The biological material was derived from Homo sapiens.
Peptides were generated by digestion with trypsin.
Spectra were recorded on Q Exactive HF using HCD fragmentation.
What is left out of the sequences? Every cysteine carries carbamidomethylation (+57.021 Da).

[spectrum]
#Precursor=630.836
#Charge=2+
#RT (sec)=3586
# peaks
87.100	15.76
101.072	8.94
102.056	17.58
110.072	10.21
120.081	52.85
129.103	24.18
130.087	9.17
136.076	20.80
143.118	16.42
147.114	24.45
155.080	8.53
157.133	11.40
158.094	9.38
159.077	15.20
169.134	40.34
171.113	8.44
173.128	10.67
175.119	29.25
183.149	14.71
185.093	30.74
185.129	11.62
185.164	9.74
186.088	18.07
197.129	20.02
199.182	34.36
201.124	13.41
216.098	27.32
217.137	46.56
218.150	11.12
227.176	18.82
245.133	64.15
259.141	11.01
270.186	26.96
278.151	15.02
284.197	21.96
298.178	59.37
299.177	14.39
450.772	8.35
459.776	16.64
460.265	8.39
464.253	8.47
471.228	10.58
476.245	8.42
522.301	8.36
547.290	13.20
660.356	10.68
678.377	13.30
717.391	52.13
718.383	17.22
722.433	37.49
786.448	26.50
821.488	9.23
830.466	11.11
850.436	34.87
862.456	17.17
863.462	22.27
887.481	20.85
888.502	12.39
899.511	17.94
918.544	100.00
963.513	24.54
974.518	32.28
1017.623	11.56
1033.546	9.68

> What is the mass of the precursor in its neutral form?
By the relation M = (m/z − 1.00728) × 2, M is 1259.657 Da.

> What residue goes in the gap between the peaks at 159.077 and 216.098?
Gap: 57.021 | Match: glycine (G) | Residue mass: 57.021

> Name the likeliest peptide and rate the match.
TGGASGLGLATAER - almost certain, 99%

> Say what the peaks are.
y_1: 175.119
y_4: 476.245
y_5: 547.290
y_6: 660.356
y_7: 717.391
y_8: 830.466
y_9: 887.481
y_10: 974.518
b_2: 159.077
b_3: 216.098
y_1-17: 158.094
immonium E: 102.056

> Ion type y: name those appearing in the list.
y1, y4, y5, y6, y7, y8, y9 and y10.